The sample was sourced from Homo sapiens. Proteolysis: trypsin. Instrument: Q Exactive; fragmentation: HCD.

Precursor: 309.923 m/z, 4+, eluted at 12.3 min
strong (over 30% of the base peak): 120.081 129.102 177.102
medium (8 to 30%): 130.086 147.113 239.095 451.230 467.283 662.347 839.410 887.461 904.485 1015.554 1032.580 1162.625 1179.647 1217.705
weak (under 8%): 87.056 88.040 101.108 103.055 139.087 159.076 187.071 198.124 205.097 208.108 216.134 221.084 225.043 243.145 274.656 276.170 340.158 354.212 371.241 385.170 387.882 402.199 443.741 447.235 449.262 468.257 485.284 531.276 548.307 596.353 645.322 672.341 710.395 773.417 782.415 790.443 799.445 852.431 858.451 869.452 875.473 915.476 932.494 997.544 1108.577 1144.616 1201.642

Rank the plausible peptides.
#1 GFKNKNKDASK (confidence 0.99)

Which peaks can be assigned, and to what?
mz,ion
87.056,immonium N
88.040,immonium D
101.108,immonium K
120.081,immonium F
129.102,y1-H2O
130.086,y1-NH3
147.113,y1
159.076,internal AS
177.102,a2
187.071,internal DA
205.097,b2
216.134,y2-H2O
243.145,internal KN
274.656,y5^2+
276.170,internal FK
371.241,internal KNK
402.199,y4-H2O
443.741,y8-H2O^2+
447.235,b4
485.284,internal KNKN
531.276,y5-NH3
548.307,y5
645.322,y6-NH3
662.347,y6
672.341,b6-NH3
773.417,y7-NH3
790.443,y7
887.461,y8-NH3
904.485,y8
915.476,b8-NH3
932.494,b8
1015.554,y9-NH3
1032.580,y9
1162.625,y10-NH3
1179.647,y10